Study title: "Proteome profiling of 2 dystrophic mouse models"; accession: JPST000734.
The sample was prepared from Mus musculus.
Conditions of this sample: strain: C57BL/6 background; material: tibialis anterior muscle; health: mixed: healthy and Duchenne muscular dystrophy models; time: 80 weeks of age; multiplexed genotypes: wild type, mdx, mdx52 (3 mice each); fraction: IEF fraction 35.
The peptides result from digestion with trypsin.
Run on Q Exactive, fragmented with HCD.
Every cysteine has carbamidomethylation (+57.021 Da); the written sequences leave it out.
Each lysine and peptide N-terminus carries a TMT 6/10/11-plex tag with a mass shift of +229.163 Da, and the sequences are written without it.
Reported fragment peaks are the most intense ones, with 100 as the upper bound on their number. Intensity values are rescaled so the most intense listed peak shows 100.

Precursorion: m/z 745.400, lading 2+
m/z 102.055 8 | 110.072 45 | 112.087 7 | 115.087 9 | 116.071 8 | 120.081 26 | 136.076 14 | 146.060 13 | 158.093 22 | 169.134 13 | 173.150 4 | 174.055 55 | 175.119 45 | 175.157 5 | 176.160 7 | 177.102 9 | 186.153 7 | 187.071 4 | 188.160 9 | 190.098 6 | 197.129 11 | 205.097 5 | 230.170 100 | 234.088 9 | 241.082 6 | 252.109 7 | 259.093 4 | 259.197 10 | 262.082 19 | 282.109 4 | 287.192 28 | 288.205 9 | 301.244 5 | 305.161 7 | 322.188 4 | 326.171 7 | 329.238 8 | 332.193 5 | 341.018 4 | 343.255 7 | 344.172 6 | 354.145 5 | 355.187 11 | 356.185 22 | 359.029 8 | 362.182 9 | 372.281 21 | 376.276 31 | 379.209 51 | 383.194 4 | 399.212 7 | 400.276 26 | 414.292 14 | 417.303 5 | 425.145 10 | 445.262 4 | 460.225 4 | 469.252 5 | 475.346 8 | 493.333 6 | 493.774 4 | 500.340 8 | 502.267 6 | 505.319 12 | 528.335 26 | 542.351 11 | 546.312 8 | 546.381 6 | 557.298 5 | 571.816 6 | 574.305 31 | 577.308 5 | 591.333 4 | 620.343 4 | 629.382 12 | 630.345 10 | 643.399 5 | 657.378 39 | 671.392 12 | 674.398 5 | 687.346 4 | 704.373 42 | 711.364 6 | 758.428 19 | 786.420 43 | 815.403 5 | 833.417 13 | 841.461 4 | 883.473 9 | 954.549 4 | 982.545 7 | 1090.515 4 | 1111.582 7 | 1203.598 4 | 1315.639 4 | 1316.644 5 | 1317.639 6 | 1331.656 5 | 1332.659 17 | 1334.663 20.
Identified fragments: 102.055 is imm(E); 112.087 is imm(R-NH3); 120.081 is imm(F); 158.093 is y1-NH3; 175.119 is y1; 230.170 is whole tag; 259.197 is a1; 287.192 is b1; 305.161 is y2-NH3; 322.188 is y2; 326.171 is internal-EPV; 362.182 is y3-NH3; 372.281 is a2; 379.209 is y3; 383.194 is internal-PVEG; 400.276 is b2; 500.340 is a3; 528.335 is b3; 629.382 is a4; 657.378 is b4; 687.346 is y6-NH3; 704.373 is y6; 758.428 is a5; 786.420 is b5; 815.403 is y7-H2O; 833.417 is y7; 883.473 is b6; 954.549 is a7; 982.545 is b7; 1090.515 is y9; 1111.582 is b8; 1203.598 is y10
ID: GLQEEPVEGFR
Match probability: 99%
Modified residues: only the fixed ones | Elemental formula: C63[13C]4H105N16[15N]O21 | Monoisotopic mass: 1488.7775 Da | Share of listed intensity explained: 49%